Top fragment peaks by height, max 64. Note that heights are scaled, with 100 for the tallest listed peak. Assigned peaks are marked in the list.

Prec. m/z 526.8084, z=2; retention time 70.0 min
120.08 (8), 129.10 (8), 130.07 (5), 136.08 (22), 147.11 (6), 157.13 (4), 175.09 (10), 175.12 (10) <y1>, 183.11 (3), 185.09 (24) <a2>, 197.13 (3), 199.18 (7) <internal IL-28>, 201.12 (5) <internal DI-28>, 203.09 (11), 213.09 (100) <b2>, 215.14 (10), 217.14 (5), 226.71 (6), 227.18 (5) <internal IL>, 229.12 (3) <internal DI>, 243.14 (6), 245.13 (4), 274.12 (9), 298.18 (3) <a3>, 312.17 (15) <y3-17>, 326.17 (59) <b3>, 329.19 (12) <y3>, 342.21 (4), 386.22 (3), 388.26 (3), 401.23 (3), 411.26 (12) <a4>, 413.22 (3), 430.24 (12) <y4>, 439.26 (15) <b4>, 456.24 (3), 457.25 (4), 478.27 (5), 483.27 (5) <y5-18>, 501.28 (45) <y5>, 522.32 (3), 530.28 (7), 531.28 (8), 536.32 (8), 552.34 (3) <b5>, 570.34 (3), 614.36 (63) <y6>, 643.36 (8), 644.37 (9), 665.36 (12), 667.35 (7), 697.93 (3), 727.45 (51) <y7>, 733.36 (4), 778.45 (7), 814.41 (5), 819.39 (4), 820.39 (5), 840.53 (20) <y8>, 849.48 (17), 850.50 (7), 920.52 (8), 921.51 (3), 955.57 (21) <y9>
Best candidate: PDILIATPGR
Estimated probability: 50%
Lower-ranked matches: PDIIIATPGR 50%
Observed mass: 1051.602 Da

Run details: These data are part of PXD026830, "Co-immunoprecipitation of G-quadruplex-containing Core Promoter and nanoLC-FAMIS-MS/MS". In terms of species, the sample is from Homo sapiens. Biotinylated G4-containing core promoter DNA on streptavidin beads incubated with HEK293T nuclear extract ± TMPyP4; on-bead two-step trypsin digestion in urea, C18 StageTip desalting; EASY-nLC Hypersil GOLD C18, 3 h gradient, Orbitrap Exploris 480 with FAIMS Pro. The digesting enzyme was trypsin. Which instrument and fragmentation? Orbitrap Exploris 480 and HCD.